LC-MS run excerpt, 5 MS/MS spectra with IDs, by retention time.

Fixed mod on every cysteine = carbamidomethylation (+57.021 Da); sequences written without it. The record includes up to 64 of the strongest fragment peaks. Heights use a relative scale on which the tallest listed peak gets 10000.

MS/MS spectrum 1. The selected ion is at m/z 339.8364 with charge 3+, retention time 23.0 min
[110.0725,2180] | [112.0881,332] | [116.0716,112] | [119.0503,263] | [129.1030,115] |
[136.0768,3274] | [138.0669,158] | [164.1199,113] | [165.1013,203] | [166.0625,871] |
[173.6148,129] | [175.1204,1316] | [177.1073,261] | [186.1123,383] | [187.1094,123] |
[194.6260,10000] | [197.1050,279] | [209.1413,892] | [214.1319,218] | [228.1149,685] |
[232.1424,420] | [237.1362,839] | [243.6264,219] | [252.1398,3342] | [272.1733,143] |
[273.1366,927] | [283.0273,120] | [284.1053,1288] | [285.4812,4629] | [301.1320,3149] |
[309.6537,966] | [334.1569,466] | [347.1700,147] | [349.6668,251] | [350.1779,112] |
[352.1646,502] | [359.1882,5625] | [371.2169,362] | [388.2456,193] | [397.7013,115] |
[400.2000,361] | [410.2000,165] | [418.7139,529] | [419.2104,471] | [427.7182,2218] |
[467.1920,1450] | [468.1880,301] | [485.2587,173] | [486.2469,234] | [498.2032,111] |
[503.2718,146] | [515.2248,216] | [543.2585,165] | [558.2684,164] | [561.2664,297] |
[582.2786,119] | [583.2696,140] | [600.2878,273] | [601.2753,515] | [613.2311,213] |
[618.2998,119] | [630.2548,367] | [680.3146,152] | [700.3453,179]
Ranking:
#1 YHVDDGRR | secure, 99%
Explained intensity: 85%
Annotated peaks:
  194.6260 y3 2+
  359.1882 y6 2+
  285.4812 y7 3+
  252.1398 y4 2+
  136.0768 imm. Y
  301.1320 b2
  427.7182 y7 2+
  110.0725 imm. H
  467.1920 int(HVDD)
  175.1204 y1
  309.6537 y5 2+
  273.1366 a2
  209.1413 int(HV-CO)
  237.1362 int(HV)
  418.7139 y7-H2O 2+
  601.2753 y5-NH3
  352.1646 int(HVD)
  334.1569 p-NH3 3+
  186.1123 y3-NH3 2+
  630.2548 b5
  371.2169 y3-NH3
  400.2000 b3
  112.0881 imm. R-NH3
  600.2878 y5-H2O
  486.2469 y4-NH3
  243.6264 y4-NH3 2+
  214.1319 int(GR)
  515.2248 b4
  388.2456 y3
  700.3453 y6-NH3
  485.2587 y4-H2O
  503.2718 y4
  618.2998 y5

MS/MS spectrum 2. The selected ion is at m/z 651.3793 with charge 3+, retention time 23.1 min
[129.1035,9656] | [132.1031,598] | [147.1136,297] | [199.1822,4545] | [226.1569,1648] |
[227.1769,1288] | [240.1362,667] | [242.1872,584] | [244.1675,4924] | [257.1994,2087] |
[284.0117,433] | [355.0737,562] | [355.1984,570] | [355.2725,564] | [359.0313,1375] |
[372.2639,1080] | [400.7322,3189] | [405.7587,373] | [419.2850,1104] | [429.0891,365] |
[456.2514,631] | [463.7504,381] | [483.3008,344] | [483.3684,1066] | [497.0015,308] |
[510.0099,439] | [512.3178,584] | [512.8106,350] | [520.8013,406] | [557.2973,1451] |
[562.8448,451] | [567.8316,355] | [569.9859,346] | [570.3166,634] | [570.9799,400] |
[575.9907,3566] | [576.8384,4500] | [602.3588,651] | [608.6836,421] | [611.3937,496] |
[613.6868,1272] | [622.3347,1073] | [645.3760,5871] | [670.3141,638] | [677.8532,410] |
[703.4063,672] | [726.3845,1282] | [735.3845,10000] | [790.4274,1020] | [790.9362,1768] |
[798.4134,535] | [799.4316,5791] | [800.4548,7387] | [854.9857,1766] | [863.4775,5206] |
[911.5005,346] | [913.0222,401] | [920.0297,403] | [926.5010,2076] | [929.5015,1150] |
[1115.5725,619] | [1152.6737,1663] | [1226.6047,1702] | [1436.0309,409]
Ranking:
#1 LLKKPEKGEEPTTEKPK | secure, 99%
Explained intensity: 86%
Annotated peaks:
  735.3845 y13 2+
  129.1035 y1-H2O
  800.4548 y7
  645.3760 p-H2O 3+
  799.4316 y14 2+
  863.4775 y15 2+
  244.1675 y2
  199.1822 a2
  576.8384 b10 2+
  575.9907 y15 3+
  400.7322 y7 2+
  257.1994 int(KK)
  790.9362 b14 2+
  854.9857 b15 2+
  1152.6737 b10
  226.1569 y2-H2O
  557.2973 int(PTTEK)
  227.1769 b2
  726.3845 y13-H2O 2+
  613.6868 y16 3+
  929.5015 y8
  419.2850 b7 2+
  372.2639 y3
  622.3347 y11 2+
  483.3684 b4
  790.4274 y14-H2O 2+
  703.4063 y6
  602.3588 y5
  670.3141 int(PEKGEE)
  456.2514 y8-H2O 2+
  1115.5725 y10
  242.1872 b4 2+
  512.3178 b9 2+
  355.1984 int(KPE)
  355.2725 b3
  677.8532 y12-H2O 2+
  920.0297 y16 2+
  567.8316 b10-H2O 2+
  483.3008 y4-H2O
  147.1136 y1

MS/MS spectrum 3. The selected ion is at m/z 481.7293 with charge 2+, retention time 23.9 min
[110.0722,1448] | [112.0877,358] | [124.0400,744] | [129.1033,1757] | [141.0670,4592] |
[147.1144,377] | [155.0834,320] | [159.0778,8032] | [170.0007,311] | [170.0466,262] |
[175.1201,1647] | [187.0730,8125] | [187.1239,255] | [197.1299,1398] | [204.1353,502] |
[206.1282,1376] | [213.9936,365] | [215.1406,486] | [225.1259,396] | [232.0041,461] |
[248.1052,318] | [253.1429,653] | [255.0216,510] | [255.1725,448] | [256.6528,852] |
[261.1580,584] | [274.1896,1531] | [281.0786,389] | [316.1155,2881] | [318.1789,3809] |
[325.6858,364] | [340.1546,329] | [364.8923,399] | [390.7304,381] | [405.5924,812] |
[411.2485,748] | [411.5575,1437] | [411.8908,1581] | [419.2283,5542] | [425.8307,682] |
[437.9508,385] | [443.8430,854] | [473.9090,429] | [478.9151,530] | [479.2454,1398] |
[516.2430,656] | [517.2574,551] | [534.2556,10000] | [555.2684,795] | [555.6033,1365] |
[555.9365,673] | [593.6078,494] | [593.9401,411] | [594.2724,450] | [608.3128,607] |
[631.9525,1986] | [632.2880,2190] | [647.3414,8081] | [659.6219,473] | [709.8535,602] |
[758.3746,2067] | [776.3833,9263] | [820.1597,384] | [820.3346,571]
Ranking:
#1 GEEIDTGGGK | secure, 99%
Explained intensity: 60%
Annotated peaks:
  534.2556 y6
  776.3833 y8
  187.0730 b2
  647.3414 y7
  159.0778 a2
  419.2283 y5
  318.1789 y4
  316.1155 b3
  758.3746 y8-H2O
  129.1033 y1-H2O
  516.2430 y6-H2O
  261.1580 y3
  204.1353 y2
  147.1144 y1

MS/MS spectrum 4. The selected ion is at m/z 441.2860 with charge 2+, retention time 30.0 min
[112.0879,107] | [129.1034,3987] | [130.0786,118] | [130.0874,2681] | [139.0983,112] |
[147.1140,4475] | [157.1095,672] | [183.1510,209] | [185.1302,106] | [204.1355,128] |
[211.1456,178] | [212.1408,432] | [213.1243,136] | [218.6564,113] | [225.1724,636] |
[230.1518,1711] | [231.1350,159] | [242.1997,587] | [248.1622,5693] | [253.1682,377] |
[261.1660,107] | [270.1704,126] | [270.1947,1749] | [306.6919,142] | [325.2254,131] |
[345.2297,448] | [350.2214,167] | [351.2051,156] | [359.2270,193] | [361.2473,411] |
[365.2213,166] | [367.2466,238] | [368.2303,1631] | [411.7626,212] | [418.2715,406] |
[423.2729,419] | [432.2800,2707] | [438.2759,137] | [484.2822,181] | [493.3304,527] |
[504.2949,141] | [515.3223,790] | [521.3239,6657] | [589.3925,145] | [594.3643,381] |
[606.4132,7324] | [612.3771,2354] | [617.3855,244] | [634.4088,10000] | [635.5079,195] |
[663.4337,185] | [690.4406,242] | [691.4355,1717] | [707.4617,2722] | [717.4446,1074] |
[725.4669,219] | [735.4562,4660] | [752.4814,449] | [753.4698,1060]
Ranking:
#1 RLPPGLTK | secure, 99%
Explained intensity: 89%
Annotated peaks:
  634.4088 b6
  606.4132 a6
  521.3239 b5
  248.1622 y2
  735.4562 b7
  147.1140 y1
  129.1034 y1-H2O
  707.4617 a7
  432.2800 p-H2O 2+
  130.0874 y1-NH3
  612.3771 y6
  270.1947 b2
  230.1518 y2-H2O
  368.2303 b7 2+
  717.4446 b7-H2O
  515.3223 y5
  242.1997 a2
  493.3304 a5
  361.2473 y3
  418.2715 y4
  594.3643 y6-H2O
  253.1682 b2-NH3
  617.3855 b6-NH3
  367.2466 b3
  725.4669 y7
  183.1510 int(LP-CO)
  359.2270 b7-H2O 2+
  211.1456 int(LP)
  350.2214 b3-NH3
  365.2213 int(LPPG)
  231.1350 y2-NH3
  306.6919 y6 2+
  504.2949 b5-NH3
  112.0879 imm. R-NH3
  261.1660 b5 2+

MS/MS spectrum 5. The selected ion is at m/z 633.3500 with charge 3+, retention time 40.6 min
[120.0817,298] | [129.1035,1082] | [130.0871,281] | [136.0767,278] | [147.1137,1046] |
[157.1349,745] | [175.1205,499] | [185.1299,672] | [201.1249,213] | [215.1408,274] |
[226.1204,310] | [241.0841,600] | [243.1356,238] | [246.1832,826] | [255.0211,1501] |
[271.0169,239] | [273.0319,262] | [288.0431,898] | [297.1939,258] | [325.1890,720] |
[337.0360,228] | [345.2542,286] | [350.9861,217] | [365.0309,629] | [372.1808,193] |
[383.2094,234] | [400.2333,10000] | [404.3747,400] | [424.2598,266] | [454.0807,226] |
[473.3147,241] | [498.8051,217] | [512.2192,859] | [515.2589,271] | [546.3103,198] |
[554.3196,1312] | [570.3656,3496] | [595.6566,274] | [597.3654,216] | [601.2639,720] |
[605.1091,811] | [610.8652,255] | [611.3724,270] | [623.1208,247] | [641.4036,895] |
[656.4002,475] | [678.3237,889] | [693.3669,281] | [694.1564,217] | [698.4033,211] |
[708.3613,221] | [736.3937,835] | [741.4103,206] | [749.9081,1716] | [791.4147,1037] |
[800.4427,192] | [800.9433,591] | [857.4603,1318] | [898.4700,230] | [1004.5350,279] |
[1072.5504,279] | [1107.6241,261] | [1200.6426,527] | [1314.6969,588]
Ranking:
#1 LANKDRPALQLYDPGAR | secure, 99%
Explained intensity: 50%
Annotated peaks:
  400.2333 y4
  749.9081 b13 2+
  857.4603 y15 2+
  554.3196 b10 2+
  791.4147 y7
  678.3237 y6
  736.3937 y13 2+
  157.1349 a2
  185.1299 b2
  1200.6426 y11
  175.1205 y1
  226.1204 int(PGA)
  136.0767 imm. Y
  595.6566 y16 3+
  515.2589 y5
  611.3724 b11 2+ isotope
  1107.6241 b10
  610.8652 b11 2+
  383.2094 y4-NH3
  698.4033 b6
  741.4103 b13-NH3 2+
  800.4427 y14 2+

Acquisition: organism=Homo sapiens. The digesting enzyme was trypsin. The experiment used HCD for fragmentation.